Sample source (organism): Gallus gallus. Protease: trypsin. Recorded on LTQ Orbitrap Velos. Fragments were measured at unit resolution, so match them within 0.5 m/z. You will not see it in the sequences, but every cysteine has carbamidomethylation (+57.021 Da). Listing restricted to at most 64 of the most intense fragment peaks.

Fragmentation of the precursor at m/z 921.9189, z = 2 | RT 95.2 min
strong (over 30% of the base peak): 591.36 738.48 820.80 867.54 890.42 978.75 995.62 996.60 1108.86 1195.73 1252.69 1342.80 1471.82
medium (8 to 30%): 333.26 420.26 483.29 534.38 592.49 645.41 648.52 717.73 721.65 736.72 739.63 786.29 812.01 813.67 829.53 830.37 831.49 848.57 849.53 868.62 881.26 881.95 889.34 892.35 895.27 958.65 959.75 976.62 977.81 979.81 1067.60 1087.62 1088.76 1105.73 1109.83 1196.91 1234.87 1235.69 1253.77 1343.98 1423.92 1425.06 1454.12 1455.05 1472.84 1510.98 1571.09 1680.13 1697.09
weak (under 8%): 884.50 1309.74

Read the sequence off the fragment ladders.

The precursor has m/z 921.9189 and charge 2+, which gives a neutral mass of 1841.823 Da.

y-ion ladder, read starting at the C-terminus, from H2O plus a proton (19.018):
y2 333.26: +314.24 = perhaps K/Q + W (order unknown)
y3 420.26: +87.00 = S
y4 534.38: +114.12 = N
y5 591.36: +56.98 = G
y6 738.48: +147.12 = F
y7 867.54: +129.06 = E
y8 995.62: +128.08 = K/Q
y9 1108.86: +113.24 = L/I
y10 1195.73: +86.87 = S
y11 1342.80: +147.07 = perhaps F, or M(+15.99)
y12 1471.82: +129.02 = E
The gap from the last y ion to the whole peptide (MH+) is 371.01, which corresponds to a gap, not read here

Starting from a proton (1.007), the b series reads from the N-terminus:
b 648.52: +647.51 = a gap, not read here
b 848.57: +200.05 = perhaps A + E, or L/I + S, or T + V (order unknown)
b 976.62: +128.05 = K/Q
b 1105.73: +129.11 = E
b 1252.69: +146.96 = F
b 1309.74: +57.05 = G

Sequence with mass gaps: (371.01 Da)E(147.07 Da)SL(K/Q)EFGNS(314.24 Da). Each L may be isoleucine.

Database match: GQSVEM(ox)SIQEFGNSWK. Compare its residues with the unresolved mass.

- GQSV: calculated 371.180, observed 371.01
- M(ox): calculated 147.035, observed 147.07
- WK: calculated 314.174, observed 314.24
Total: 1841.825 Da calculated, 1841.823 Da from the precursor.

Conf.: 99%
Fragment ions:
m/z 333.26: y2
m/z 420.26: y3
m/z 483.29: b5-H2O
m/z 534.38: y4
m/z 591.36: y5
m/z 592.49: y5 isotope
m/z 648.52: b6
m/z 736.72: y12^2
m/z 738.48: y6
m/z 739.63: y6 isotope
m/z 786.29: y13^2
m/z 829.53: y14^2
m/z 848.57: b8
m/z 849.53: y7-H2O
m/z 867.54: y7
m/z 868.62: y7 isotope
m/z 884.50: y15-H2O^2
m/z 958.65: b9-H2O
m/z 959.75: b9-H2O isotope
m/z 976.62: b9
m/z 995.62: y8
m/z 996.60: y8 isotope
m/z 1087.62: b10-H2O
m/z 1105.73: b10
m/z 1108.86: y9
m/z 1109.83: y9 isotope
m/z 1195.73: y10
m/z 1196.91: y10 isotope
m/z 1252.69: b11
m/z 1253.77: b11 isotope
m/z 1309.74: b12
m/z 1342.80: y11
m/z 1343.98: y11 isotope
m/z 1471.82: y12
m/z 1472.84: y12 isotope